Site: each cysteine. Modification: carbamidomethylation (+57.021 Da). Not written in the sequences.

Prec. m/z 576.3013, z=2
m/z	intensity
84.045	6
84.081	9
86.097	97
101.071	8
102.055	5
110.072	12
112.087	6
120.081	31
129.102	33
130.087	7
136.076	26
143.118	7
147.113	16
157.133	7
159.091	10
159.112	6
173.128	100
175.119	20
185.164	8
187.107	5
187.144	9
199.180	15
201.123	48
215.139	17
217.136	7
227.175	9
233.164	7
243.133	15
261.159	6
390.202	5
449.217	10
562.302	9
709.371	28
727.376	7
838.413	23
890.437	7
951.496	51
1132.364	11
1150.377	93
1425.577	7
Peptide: TVLEFLCAAK, probability 0.90
Modifications: only the fixed ones; Chemical formula: C52H86N12O15S; Calculated mass: 1150.6056 Da; Intensity explained: 65%; Stretches of unproven order: T1-V2, C7-A9
Marked peaks: {"147.113": "y1", "449.217": "y4", "562.302": "y5", "709.371": "y6", "838.413": "y7", "951.496": "y8", "201.123": "b2", "129.102": "y1-H2O", "130.087": "y1-NH3", "173.128": "a2", "215.139": "internal LE-CO", "233.164": "internal FL-CO", "243.133": "internal LE", "261.159": "internal FL", "390.202": "internal LEF", "84.045": "imm. E-H2O", "84.081": "imm. K-NH3", "86.097": "imm. L/I", "102.055": "imm. E", "120.081": "imm. F"}

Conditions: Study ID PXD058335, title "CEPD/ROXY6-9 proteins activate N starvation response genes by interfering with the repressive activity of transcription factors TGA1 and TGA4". organism=Arabidopsis thaliana. Sample conditions: strain: Col-0; material: root; treatment: biotin 150 µM, 1 h; extract: streptavidin pull-down of biotinylated proteins. The protease here was trypsin. The mass spectrometer used for acquisition was Q Exactive HF. Charge deconvolution was applied to those fragments whose charge was readable.